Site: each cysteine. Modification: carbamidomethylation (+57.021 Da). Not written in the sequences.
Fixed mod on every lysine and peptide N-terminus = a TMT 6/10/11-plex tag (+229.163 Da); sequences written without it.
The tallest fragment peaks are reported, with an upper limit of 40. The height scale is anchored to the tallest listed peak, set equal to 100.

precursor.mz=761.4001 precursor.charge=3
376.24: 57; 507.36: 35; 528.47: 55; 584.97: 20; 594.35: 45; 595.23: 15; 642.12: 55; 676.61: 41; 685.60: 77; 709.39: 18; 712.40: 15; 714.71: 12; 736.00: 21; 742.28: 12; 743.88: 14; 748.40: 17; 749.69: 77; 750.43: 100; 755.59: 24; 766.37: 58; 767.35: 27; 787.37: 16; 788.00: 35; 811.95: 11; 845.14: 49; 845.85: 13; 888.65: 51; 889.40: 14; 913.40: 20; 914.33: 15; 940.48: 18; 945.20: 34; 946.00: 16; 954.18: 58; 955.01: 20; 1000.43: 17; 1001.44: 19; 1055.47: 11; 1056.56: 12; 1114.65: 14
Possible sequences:
1. HEAFLLDLNSFGDSMK: 99%
Matched intensity: 62%; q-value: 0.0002; Neutral mass: 2281.178 Da
Peaks accounted for:
y1	376.24
y2	507.36
y3	594.35
y4	709.39
y5	766.37
y6	913.40
y7	1000.43
y8	1114.65
b6	940.48
b7	1055.47
b7++	528.47
b8++	584.97
b9++	642.12
b10++	685.60
b12++	787.37
b13++	845.14
b14++	888.65
b15++	954.18
y5-H2O	748.40
prec-H2O+++	755.59
y3 isotope	595.23
y5 isotope	767.35
y6 isotope	914.33

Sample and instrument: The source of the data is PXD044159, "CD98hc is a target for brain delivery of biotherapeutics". Source species: Homo sapiens. Enzyme used for proteolysis: trypsin. Instrument used: Orbitrap Fusion. Fragmentation used: CID. Expect fragment mass errors of up to 0.5 m/z.